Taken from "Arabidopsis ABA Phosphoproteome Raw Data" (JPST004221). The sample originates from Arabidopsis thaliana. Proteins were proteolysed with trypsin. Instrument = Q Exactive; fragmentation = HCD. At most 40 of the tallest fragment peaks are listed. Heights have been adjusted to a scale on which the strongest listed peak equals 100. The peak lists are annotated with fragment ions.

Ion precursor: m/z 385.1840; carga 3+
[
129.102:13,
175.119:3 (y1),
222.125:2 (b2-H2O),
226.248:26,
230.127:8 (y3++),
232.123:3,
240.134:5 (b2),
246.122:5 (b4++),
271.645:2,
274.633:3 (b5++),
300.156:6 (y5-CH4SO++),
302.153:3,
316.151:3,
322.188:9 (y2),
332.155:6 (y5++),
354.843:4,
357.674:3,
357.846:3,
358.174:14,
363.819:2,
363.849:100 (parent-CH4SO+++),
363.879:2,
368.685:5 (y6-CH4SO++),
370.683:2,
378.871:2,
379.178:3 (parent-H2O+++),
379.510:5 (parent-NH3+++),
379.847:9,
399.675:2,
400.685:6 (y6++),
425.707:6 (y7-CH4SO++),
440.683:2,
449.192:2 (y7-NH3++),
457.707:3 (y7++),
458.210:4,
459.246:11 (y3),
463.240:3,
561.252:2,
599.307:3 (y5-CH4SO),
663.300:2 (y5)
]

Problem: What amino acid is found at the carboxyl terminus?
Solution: Arginine (R)

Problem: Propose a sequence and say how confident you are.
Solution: [Gln->pyro-Glu]-QKNHGM[Oxidation]HFR
Match confidence: 0.99
Alternatives: none close

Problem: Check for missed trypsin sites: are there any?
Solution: 1; cleavage was missed after K2.

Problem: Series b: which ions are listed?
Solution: b2, b4 and b5.

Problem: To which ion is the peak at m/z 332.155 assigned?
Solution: The identity of the m/z 332.155 peak is y5++: the last 5 residues (GMHFR), charge 2+.